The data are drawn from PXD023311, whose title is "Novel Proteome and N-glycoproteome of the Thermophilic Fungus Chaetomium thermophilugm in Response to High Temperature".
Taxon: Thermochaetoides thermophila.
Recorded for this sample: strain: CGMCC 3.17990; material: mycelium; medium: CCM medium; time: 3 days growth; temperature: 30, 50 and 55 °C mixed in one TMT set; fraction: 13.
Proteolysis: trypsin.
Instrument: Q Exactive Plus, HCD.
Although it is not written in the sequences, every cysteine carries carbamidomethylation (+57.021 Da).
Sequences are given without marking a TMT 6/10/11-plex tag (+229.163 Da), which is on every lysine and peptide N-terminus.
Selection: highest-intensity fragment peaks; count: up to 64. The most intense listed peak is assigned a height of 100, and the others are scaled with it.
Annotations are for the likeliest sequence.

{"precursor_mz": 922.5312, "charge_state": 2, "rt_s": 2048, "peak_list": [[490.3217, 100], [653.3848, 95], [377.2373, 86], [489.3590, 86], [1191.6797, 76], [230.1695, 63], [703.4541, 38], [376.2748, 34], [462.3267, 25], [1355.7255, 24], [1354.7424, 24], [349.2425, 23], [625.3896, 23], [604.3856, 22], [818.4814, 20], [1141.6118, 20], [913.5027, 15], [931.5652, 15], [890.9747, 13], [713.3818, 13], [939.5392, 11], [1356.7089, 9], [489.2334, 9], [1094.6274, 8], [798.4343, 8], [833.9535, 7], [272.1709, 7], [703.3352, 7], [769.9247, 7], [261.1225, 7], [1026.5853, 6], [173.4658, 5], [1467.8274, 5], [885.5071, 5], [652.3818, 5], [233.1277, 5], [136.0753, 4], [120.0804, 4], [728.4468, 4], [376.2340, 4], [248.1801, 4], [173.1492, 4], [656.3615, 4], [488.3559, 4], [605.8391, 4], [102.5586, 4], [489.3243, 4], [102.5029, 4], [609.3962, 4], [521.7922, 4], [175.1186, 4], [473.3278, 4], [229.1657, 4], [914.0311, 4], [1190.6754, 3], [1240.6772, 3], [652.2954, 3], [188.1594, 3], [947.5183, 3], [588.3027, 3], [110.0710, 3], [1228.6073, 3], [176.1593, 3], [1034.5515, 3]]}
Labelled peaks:
| m/z | ion |
|---|---|
| 120.08 | imm. F |
| 136.08 | imm. Y |
| 230.17 | cleaved tag |
| 233.13 | internal YP-CO |
| 261.12 | internal YP |
| 349.24 | a1 |
| 376.27 | y1 |
| 377.24 | b1 |
| 462.33 | a2 |
| 489.23 | internal PYLD |
| 489.36 | y2 |
| 490.32 | b2 |
| 588.30 | internal PYLDV |
| 604.39 | y3 |
| 625.39 | a3 |
| 653.38 | b3 |
| 703.45 | y4 |
| 818.48 | y5 |
| 885.51 | a5 |
| 913.50 | b5 |
| 931.57 | y6 |
| 1026.59 | b6 |
| 1094.63 | y7 |
| 1141.61 | b7 |
| 1191.68 | y8 |
| 1240.68 | b8 |
| 1354.74 | y9 |
| 1467.83 | y10 |
Possible identities:
1) FIYPYLDVDLK, very strong
PTMs: only the fixed ones
Formula: C85[13C]8H140N14[15N]2O22
Calculated mass: 1843.0537 Da
Precursor mass error: -3.2 ppm
Share of listed intensity explained: 80%
Protein match: Isocitrate dehydrogenase [NADP] (CTHT_0046180, G0S9K2)
Residues: 99-109
Species: Chaetomium thermophilum
Residues whose order the peaks leave open: none